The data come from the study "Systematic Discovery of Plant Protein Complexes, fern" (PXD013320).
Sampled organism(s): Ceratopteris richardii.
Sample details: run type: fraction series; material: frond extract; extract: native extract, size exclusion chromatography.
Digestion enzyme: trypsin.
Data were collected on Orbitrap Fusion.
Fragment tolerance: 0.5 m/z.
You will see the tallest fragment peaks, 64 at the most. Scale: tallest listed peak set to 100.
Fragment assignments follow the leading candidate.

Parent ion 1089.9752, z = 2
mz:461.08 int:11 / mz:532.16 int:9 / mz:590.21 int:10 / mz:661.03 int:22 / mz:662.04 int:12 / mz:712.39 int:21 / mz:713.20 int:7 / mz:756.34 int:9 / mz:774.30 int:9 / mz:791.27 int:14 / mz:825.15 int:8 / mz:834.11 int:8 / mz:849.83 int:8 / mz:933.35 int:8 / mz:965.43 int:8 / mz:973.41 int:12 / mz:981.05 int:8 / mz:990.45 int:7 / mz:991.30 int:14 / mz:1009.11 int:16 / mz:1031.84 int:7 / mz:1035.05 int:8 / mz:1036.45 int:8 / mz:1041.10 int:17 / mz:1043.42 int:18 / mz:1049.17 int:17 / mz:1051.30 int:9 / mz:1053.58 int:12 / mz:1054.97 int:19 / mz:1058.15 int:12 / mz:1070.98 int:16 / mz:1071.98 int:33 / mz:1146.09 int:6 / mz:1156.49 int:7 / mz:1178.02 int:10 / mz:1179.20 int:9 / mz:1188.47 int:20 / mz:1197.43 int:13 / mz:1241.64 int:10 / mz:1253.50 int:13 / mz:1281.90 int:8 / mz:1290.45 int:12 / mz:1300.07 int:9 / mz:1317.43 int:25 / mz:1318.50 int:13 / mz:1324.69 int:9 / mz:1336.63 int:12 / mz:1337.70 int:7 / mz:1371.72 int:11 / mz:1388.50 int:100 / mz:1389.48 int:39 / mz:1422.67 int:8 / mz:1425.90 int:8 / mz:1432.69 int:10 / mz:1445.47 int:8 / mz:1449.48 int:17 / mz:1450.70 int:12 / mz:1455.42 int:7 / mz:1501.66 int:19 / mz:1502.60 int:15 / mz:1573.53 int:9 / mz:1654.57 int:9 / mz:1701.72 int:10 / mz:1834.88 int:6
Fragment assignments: y12 = 1388.50 | y12 13C = 1389.48 | y11 = 1317.43 | b6-NH3 = 661.03 | y6 = 712.39 | y10 = 1188.47 | y13 = 1501.66 | b13-H2O = 1449.48 | y13 13C = 1502.60 | b9 = 991.30 | b7 = 791.27 | b11 = 1253.50 | y11 13C = 1318.50 | b6-NH3 13C = 662.04 | b9-H2O or y17-H2O++ = 973.41 | b4-NH3 = 461.08 | y15 = 1701.72 | b5-NH3 = 590.21 | b7-NH3 = 774.30 | y7 = 825.15 | a8 = 834.11 | y6 13C = 713.20
Best hit: QSFDEAIAEM(ox)DTIGEESYK [secure, 99%]
Mods: oxidation on M10
Chemical formula: C92H139N21O38S
Precursor mass error: +2.2 ppm
Backbone bonds with an ion: 8 of 18
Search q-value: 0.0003
Protein: 14-3-3 domain-containing protein (KP509_37G003300, A0A8T2Q4X2)
Protein positions: 200-218
Neutral mass: 2177.936 Da